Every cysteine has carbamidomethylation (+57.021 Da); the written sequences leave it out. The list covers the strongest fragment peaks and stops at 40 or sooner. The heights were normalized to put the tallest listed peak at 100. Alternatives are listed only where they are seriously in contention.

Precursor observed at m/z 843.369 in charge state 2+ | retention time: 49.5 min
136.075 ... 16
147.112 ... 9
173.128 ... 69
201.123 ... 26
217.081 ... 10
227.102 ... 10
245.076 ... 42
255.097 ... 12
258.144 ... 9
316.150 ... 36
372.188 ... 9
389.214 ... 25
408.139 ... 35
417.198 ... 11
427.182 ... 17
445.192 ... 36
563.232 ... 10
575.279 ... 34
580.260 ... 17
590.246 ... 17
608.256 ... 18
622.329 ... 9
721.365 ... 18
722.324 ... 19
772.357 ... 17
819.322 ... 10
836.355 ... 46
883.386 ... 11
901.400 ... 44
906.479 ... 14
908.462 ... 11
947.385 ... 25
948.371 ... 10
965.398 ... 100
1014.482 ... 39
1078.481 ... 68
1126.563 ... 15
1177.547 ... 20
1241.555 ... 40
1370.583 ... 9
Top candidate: SLDEYIENM[Oxidation]GENQK (prob. 99%)
PTMs: oxidation on M9
Share of listed intensity explained: 85%
Bonds covered: 9 of 13
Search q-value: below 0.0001
Protein: Histidine kinase/HSP90-like ATPase domain-containing protein (KIW84_022757, A0A9D4YFN9)
Position in protein: 530-543
Order taken from the database: S1-L2, N8-M9, G10-E11, N12-Q13
Annotated peaks: imm Y (136.075), y1 (147.112), a2 (173.128), b2 (201.123), DE-CO internal (217.081), DE internal (245.076), y2-NH3 (258.144), b3 (316.150), y3-NH3 (372.188), y3 (389.214), DEY internal (408.139), a4 (417.198), b4-H2O (427.182), b4 (445.192), y5 (575.279), a5 (580.260), b5-H2O (590.246), b5 (608.256), y7-CH4SO (772.357), y7-NH3 (819.322), y7 (836.355), y8-CH4SO (901.400), y8-NH3 (948.371), y8 (965.398), y9-CH4SO (1014.482), y9 (1078.481), y10-CH4SO (1177.547), y10 (1241.555), y11 (1370.583)

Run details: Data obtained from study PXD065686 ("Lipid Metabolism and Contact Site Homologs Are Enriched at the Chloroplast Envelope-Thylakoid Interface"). organism=Lathyrus oleraceus. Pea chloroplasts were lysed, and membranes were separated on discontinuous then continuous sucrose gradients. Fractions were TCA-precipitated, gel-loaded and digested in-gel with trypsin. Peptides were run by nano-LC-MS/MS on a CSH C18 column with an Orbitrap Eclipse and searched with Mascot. Sample details: material: chloroplast membrane fraction; extract: sucrose gradient membrane fraction, in-gel tryptic digest. Proteins were proteolysed with trypsin. These spectra were measured on Orbitrap Eclipse.